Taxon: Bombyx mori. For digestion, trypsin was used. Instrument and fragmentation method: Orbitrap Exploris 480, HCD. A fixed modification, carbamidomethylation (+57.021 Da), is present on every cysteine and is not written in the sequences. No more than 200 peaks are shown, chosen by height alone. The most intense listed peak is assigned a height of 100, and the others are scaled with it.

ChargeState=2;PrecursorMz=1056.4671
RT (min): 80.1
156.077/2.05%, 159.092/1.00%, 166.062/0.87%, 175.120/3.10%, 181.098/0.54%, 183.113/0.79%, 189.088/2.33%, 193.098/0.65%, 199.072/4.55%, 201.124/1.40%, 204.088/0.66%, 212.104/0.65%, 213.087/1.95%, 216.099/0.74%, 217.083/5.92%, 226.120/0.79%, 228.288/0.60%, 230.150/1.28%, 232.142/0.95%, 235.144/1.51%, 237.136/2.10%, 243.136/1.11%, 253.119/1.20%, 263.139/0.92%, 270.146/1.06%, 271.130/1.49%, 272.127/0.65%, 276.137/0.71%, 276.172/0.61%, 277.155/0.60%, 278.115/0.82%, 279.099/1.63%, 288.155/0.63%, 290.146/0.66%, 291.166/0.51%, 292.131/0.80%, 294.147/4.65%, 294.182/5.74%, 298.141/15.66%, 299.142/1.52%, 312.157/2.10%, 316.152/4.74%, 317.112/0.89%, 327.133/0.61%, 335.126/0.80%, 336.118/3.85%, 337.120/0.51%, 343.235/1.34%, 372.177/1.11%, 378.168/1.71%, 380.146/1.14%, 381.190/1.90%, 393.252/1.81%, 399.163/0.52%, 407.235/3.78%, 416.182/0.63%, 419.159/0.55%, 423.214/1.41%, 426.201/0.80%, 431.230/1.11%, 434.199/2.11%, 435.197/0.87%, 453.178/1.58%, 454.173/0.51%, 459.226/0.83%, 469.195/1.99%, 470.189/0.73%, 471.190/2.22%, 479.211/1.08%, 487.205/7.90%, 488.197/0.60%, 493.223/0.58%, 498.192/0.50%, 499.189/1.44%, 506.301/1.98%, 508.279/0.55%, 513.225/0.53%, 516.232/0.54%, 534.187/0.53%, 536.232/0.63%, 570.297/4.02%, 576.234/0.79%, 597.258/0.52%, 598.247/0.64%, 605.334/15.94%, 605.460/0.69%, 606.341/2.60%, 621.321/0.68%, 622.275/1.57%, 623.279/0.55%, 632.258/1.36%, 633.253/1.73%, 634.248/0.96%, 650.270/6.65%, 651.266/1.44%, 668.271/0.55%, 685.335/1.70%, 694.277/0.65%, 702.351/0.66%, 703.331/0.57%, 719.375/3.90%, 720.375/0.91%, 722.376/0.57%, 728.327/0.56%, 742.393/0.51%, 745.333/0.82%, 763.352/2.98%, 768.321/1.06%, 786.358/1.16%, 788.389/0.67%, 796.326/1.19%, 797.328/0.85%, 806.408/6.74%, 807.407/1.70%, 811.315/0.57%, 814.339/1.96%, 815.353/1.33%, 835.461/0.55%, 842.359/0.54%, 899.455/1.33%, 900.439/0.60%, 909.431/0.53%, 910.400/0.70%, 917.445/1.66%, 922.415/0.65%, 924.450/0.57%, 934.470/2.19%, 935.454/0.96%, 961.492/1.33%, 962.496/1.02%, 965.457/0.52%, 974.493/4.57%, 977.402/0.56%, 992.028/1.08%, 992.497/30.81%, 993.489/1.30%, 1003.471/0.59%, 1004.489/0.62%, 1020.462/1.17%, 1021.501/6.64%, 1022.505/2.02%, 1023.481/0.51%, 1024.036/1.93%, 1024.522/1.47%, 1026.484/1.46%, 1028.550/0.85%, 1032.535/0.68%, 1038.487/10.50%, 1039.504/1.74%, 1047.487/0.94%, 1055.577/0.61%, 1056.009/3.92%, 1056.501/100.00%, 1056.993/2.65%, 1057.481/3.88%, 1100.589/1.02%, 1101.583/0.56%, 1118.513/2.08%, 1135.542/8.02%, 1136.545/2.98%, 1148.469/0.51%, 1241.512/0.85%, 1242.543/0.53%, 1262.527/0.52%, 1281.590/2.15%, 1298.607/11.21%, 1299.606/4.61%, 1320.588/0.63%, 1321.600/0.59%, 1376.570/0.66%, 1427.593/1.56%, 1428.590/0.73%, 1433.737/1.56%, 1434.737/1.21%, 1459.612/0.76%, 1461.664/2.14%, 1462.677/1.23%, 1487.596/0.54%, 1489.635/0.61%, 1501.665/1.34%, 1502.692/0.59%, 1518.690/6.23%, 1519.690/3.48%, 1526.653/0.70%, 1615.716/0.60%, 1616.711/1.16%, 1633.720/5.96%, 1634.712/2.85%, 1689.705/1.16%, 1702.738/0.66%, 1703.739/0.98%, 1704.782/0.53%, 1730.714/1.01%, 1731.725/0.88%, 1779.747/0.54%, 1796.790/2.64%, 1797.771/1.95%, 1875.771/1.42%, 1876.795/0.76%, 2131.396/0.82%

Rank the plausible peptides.
DTVYDGYYNSQSNPDVFK
Reliability: 99%

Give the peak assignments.
294.182 y2 | 393.252 y3 | 508.279 y4 | 605.334 y5 | 719.375 y6 | 806.408 y7 | 934.470 y8 | 1021.501 y9 | 1135.542 y10 | 1298.607 y11 | 1461.664 y12 | 1518.690 y13 | 1633.720 y14 | 1796.790 y15 | 217.083 b2 | 316.152 b3 | 479.211 b4 | 977.402 b8 | 276.172 y2-H2O | 277.155 y2-NH3 | 702.351 y6-NH3 | 917.445 y8-NH3 | 1118.513 y10-NH3 | 1281.590 y11-NH3 | 1501.665 y13-NH3 | 1615.716 y14-H2O | 1779.747 y15-NH3 | 199.072 b2-H2O | 298.141 b3-H2O | 576.234 b5-H2O | 633.253 b6-H2O | 189.088 a2 | 288.155 a3 | 183.113 int. TV-H2O | 201.124 int. TV | 212.104 int. NP | 213.087 int. PD | 216.099 int. SQ | 235.144 int. VY-CO | 263.139 int. VY | 278.115 int. YN | 279.099 int. YD | 299.142 int. YY-CO | 312.157 int. PDV | 327.133 int. YY | 336.118 int. YDG | 378.168 int. VYD | 426.201 int. NPDV | 459.226 int. PDVF | 337.120 int. YDG+i | 606.341 y5+i | 720.375 y6+i | 807.407 y7+i | 1022.505 y9+i | 1136.545 y10+i | 1299.606 y11+i | 1462.677 y12+i | 1519.690 y13+i | 1616.711 y14-H2O+i | 1634.712 y14+i

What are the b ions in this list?
b2, b3, b4 and b8.

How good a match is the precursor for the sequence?
The mass error is +3.6 ppm, as the calculated m/z is 1056.4633.

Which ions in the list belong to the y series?
y2, y3, y4, y5, y6, y7, y8, y9, y10, y11, y12, y13, y14 and y15.

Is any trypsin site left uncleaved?
None present.